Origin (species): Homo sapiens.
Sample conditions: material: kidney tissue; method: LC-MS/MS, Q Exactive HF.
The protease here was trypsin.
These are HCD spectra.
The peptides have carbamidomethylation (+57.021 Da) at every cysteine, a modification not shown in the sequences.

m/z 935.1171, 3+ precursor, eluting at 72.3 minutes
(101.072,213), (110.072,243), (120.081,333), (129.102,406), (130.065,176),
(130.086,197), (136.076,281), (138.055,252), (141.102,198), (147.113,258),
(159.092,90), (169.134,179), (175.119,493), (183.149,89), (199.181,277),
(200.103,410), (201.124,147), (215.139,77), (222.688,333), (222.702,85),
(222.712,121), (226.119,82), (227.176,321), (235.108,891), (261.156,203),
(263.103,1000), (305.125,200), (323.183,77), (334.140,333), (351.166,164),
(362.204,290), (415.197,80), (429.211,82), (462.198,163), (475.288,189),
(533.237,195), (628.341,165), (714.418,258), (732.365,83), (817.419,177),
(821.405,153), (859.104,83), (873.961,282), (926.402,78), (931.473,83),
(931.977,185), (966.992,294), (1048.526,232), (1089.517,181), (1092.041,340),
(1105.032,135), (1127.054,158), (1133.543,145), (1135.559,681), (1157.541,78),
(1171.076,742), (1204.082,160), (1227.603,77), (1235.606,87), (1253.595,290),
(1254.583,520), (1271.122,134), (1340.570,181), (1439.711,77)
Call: DFAQASSYADIAVNSDRYNPAALTNK with an M+1 precursor (fairly high)
Mods: none; Bond coverage: 16 of 25; Source protein: Intraflagellar transport protein 88 homolog (IFT88, Q13099); Residues: 465-490; Species: Homo sapiens; Neutral mass: 2802.329 Da (M+1 peak)
Ion assignments: immonium Q (101.072); immonium F (120.081); y1-18 (129.102); y1-17 (130.086); immonium Y (136.076); y1 (147.113); AQ internal (200.103); LT internal (215.139); a2 (235.108); y2 (261.156); b2 (263.103); b3 (334.140); y3 (362.204); b4 (462.198); y4 (475.288); b5 (533.237); y7 (714.418); y13(2+) (732.365); y15(2+) (817.419); y16(2+) (873.961); y17(2+) (931.473); y17(2+) iso1 (931.977); y18(2+) (966.992); y19(2+) (1048.526); y20(2+) (1092.041); y21(2+) (1135.559); y22(2+) (1171.076)